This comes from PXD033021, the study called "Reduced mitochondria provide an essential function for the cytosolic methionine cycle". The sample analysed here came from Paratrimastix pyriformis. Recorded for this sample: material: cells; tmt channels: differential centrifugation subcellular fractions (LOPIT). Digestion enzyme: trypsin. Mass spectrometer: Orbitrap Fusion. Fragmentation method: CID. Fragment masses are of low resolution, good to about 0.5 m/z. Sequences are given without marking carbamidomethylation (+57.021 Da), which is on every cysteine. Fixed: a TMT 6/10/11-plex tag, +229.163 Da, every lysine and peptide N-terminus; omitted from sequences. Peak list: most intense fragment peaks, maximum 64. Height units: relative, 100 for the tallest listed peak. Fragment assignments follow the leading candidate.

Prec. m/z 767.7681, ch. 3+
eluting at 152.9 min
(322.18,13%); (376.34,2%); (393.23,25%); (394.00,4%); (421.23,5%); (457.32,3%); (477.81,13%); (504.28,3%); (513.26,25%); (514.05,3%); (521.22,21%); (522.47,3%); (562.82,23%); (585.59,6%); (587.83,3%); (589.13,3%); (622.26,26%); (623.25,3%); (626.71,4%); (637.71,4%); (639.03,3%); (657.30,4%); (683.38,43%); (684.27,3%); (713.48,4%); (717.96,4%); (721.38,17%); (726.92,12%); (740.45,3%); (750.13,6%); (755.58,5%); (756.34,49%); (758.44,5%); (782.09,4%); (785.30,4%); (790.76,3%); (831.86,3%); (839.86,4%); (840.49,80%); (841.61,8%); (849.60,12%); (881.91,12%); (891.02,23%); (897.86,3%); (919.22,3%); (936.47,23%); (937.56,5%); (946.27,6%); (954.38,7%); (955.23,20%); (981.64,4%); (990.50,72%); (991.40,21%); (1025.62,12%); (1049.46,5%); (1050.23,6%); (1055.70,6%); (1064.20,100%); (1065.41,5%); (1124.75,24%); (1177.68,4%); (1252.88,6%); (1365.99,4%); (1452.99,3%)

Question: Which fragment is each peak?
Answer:
| m/z | ion |
|---|---|
| 322.18 | y2 |
| 393.23 | y3 |
| 521.22 | y4 |
| 622.26 | y5 |
| 721.38 | y6 |
| 849.60 | y7 |
| 936.47 | y8 |
| 1049.46 | y9 |
| 1177.68 | y10 |
| 639.03 | y11^2+ |
| 457.32 | b2 |
| 713.48 | b4 |
| 477.81 | b6^2+ |
| 1025.62 | b7 |
| 513.26 | b7^2+ |
| 1124.75 | b8 |
| 562.82 | b8^2+ |
| 1252.88 | b9 |
| 1365.99 | b10 |
| 683.38 | b10^2+ |
| 1452.99 | b11 |
| 726.92 | b11^2+ |
| 840.49 | b13^2+ |
| 891.02 | b14^2+ |
| 955.23 | b15^2+ |
| 990.50 | b16^2+ |
| 1064.20 | b17^2+ |
| 504.28 | y4-NH3 |
| 717.96 | b11-H2O^2+ |
| 782.09 | b12-H2O^2+ |
| 881.91 | b14-H2O^2+ |
| 981.64 | b16-H2O^2+ |
| 623.25 | y5 isotope |

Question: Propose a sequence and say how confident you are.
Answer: NLQQQLAVQLSQVTQAFR - 99%

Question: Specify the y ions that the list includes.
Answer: y2, y3, y4, y5, y6, y7, y8, y9, y10 and y11.

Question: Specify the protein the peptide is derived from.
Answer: Syntaxin 16 (PAPYR_8240, A0ABQ8UCJ2), residues 430 to 447.

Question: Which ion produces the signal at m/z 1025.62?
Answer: The peak at m/z 1025.62 is b7: the first 7 residues (NLQQQLA), charge 1+.